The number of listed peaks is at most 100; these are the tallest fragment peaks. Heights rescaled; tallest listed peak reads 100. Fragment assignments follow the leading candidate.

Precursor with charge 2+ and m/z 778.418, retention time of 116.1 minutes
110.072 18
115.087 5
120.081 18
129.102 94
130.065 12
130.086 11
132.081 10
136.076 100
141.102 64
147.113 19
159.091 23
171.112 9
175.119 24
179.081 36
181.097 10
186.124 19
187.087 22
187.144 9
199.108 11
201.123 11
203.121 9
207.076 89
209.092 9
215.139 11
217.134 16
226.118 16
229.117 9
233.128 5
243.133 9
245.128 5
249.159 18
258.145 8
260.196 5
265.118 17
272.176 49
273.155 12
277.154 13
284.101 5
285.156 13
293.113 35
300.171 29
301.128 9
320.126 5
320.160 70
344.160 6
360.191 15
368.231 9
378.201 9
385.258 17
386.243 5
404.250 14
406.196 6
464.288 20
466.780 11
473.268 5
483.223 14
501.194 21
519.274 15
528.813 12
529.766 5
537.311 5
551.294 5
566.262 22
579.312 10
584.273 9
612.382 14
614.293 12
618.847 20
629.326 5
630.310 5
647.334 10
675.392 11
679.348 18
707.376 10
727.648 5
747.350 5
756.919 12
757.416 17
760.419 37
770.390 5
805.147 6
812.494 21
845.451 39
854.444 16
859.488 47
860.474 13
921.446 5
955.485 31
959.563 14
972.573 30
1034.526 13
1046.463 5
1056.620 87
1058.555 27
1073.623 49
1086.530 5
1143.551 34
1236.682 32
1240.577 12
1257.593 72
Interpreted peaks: immonium Y 136.076, y1-H2O 129.102, b1 207.076, b2 320.160, y9 1073.623, y7 859.488, y6 760.419, a1 179.081, y10 1236.682, y8 972.573, b4-H2O 566.262, y10²⁺ 618.847, y1 147.113, b5-H2O 679.348, y4 519.274, internal LYT-H2O 360.191, b3 483.223, y3 404.250, y11²⁺ 675.392, y1-NH3 130.086, y5 647.334, internal LYT 378.201, b4 584.273, y2-H2O 258.145, y5-NH3 630.310, y3-H2O 386.243, y9²⁺ 537.311, y5-H2O 629.326
Ranked matches: {"[Carbamyl]-YLYTLVIQDKEK": 0.90}
Chemical formula: C72H114N16O22 | Explained intensity: 41% | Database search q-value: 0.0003 | Protein: Large ribosomal subunit protein eL38 (NEMVEDRAFT_v1g226298, A7RKV4) | Position in protein: 41-52 | Species: Nematostella vectensis | Measured neutral mass: 1554.821 Da

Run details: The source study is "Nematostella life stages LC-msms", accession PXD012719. Biological source: Nematostella vectensis. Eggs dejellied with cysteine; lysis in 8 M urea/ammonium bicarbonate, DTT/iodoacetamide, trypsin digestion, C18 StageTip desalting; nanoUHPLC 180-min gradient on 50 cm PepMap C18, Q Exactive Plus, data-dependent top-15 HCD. Digestion was done with trypsin. Which fragmentation method? HCD.